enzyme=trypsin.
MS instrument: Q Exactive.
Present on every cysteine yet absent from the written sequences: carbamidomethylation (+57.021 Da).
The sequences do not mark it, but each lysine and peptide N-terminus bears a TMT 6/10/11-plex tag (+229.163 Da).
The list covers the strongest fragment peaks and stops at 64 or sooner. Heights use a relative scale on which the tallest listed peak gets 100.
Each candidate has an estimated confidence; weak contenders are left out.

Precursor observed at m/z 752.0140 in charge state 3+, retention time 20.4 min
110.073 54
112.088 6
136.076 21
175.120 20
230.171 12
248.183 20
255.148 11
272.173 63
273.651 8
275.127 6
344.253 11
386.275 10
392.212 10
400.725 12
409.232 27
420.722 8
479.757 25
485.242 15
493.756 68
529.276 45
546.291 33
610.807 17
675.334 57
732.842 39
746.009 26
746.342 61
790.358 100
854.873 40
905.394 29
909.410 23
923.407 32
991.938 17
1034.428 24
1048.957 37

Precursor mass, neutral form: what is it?
2253.020 Da = 3 × (m/z − 1.00728).

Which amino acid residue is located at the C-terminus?
Arginine, symbol R.

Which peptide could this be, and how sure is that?
RHYNGEAYEDDEHHPR (0.99)

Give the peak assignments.
790.358,y6
493.756,b6 2+
272.173,y2
746.342,parent-NH3 3+
675.334,y5
110.073,imm(H)
529.276,b7 2+
854.873,b12 2+
732.842,b10 2+
546.291,y4
923.407,b13 2+
905.394,y7
409.232,y3
746.009,parent-H2O 3+
1034.428,y8
136.076,imm(Y)
175.120,y1
610.807,b8 2+
991.938,b14 2+
485.242,b6-NH3 2+
230.171,whole tag
400.725,b4 2+
255.148,y2-NH3
386.275,b1
420.722,b5-NH3 2+
273.651,y4 2+
112.088,imm(R-NH3)
275.127,int. HH

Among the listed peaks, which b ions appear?
b1, b4, b6, b7, b8, b10, b12, b13 and b14.

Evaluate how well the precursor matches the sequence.
Using the theoretical m/z of 752.0123, one obtains an error of +2.3 ppm.

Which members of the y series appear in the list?
y1, y2, y3, y4, y5, y6, y7 and y8.

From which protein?
DnaJ homolog subfamily A member 1 (DNAJA1, P31689), residues 374 to 389.